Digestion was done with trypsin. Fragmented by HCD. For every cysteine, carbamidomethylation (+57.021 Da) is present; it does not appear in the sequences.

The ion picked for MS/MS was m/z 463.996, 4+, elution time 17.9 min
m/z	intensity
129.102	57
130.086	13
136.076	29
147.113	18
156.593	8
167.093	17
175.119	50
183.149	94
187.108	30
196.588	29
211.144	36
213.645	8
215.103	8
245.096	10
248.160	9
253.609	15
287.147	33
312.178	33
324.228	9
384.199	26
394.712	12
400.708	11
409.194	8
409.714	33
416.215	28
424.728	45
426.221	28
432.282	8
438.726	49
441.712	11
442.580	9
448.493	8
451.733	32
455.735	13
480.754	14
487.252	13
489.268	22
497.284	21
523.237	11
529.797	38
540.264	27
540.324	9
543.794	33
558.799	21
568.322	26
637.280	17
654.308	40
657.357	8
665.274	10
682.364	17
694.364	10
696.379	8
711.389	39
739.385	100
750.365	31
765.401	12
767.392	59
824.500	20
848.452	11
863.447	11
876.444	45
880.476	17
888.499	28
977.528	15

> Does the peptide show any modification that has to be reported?
Yes, it bears carbamylation on the N-terminus.

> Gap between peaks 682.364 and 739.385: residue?
It works out to 57.021, which fits glycine (G) (residue mass 57.021).

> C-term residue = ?
Residue: arginine (R).

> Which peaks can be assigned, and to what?
175.12 [y1 +R], 312.18 [y2 +H], 156.59 [y2 2+], 426.22 [y3 +N], 540.26 [y4 +N], 654.31 [y5 +N], 767.39 [y6 +L], 880.48 [y7 +I], 977.53 [y8 +P], 489.27 [y8 2+], 287.15 [b2 +(+43.01)-SR], 384.20 [b3 +P], 497.28 [b4 +L], 568.32 [b5 +A], 682.36 [b6 +N], 739.39 [b7 +G], 876.44 [b8 +H], 438.73 [b8 2+], 487.25 [b9 2+ +P], 543.79 [b10 2+ +I], 657.36 [b12 2+ +LN], 409.19 [y3-NH3], 523.24 [y4-NH3], 637.28 [y5-NH3], 750.37 [y6-NH3], 863.45 [y7-NH3], 480.75 [y8-NH3 2+], 540.32 [a5], 711.39 [a7], 848.45 [a8], 183.15 [PL-CO internal], 211.14 [PL internal], 324.23 [PIL internal]

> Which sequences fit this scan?
(+43.01)-SRPLANGHPILNNNHR
Certainty: 0.99
Other possibilities: nothing close

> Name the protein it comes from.
Ceramide synthase 2 (CERS2, Q96G23), residues 362 to 377.

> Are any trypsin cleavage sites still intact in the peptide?
Count: 0.

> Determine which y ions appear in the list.
y1, y2, y3, y4, y5, y6, y7 and y8.